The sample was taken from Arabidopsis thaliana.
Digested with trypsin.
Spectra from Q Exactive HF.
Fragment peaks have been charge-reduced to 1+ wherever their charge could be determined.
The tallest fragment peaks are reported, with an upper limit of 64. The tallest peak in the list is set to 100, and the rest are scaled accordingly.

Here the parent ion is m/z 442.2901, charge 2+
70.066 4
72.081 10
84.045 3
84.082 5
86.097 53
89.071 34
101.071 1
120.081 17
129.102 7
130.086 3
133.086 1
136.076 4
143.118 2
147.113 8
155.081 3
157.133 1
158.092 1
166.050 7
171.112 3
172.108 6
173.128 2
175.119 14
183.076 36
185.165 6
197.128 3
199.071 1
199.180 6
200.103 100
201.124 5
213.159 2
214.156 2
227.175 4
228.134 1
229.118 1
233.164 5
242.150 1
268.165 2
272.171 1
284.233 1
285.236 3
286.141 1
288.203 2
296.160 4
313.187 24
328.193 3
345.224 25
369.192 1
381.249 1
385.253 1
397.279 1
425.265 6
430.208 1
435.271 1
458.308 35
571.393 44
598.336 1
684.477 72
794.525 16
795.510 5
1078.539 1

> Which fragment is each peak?
mz,ion
84.05,immonium Q-NH3
86.10,immonium L/I
101.07,immonium Q
143.12,int. LG-CO
158.09,y1-NH3
171.11,int. LG
172.11,a2
175.12,y1
183.08,b2-NH3
199.18,int. LL-CO
200.10,b2
214.16,int. QL-CO
227.18,int. LL
242.15,int. QL
288.20,y2
296.16,b3-NH3
313.19,b3
345.22,y3
397.28,int. LLLG
458.31,y4
571.39,y5
684.48,y6
795.51,y7-NH3

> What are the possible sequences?
AQLLLGIR, probability 0.99

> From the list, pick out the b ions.
b2 and b3.

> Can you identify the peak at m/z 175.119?
m/z 175.119 represents y1, namely the last residue (R), charge 1+.

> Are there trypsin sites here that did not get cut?
There are none.

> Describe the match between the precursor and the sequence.
The expected m/z is 442.2898, making the error +0.6 ppm.